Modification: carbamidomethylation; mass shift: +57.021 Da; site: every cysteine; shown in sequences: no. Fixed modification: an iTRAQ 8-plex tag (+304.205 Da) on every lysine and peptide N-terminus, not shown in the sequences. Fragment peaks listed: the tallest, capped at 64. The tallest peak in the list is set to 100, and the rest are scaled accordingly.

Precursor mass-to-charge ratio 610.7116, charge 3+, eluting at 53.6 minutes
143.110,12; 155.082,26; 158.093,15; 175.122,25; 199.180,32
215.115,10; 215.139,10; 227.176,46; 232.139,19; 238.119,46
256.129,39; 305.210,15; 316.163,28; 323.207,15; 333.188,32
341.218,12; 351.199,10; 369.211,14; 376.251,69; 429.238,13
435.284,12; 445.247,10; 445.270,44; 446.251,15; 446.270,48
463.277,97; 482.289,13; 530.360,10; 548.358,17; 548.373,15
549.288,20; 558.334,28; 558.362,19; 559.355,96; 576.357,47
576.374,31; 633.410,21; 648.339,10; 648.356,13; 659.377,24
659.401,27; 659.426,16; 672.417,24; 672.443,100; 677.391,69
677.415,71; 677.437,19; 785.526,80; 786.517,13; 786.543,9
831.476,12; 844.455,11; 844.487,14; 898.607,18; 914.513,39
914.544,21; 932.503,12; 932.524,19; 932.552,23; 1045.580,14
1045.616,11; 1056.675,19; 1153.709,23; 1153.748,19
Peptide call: ASITPGTILIILTGR (0.99)
Mods: only the fixed ones | Chemical formula: C76[13C]7H148N21[15N]O23 | Calculated mass: 1829.1293 Da | Error: -8.9 ppm | Intensity explained: 69% | Organism: Felis catus
Explained peaks:
672.44,y6
463.28,b2
559.36,y5
785.53,y7
677.42,b4
376.25,b1
446.27,y4
227.18,int. IL
238.12,int. TPG-H2O
445.27,b2-H2O
256.13,int. TPG
914.51,b7-H2O
199.18,int. IL-CO
333.19,y3
576.37,b3
316.16,y3-NH3
659.40,b4-H2O
155.08,int. PG
175.12,y1
1056.68,y10
232.14,y2
558.36,b3-H2O
932.52,b7
1153.75,y11
898.61,y8
305.21,tag ion
158.09,y1-NH3
548.37,a3
369.21,int. ITPG
429.24,y4-NH3
435.28,a2
831.48,b6
1045.62,b8
215.12,y2-NH3
215.14,int. IT

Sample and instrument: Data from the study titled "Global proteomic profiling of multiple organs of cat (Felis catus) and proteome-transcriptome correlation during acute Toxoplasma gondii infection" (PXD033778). The sample was obtained from Felis catus. Recorded for this sample: time: 7 days post-infection. Digestion: trypsin. Mass spectrometer used: TripleTOF 5600.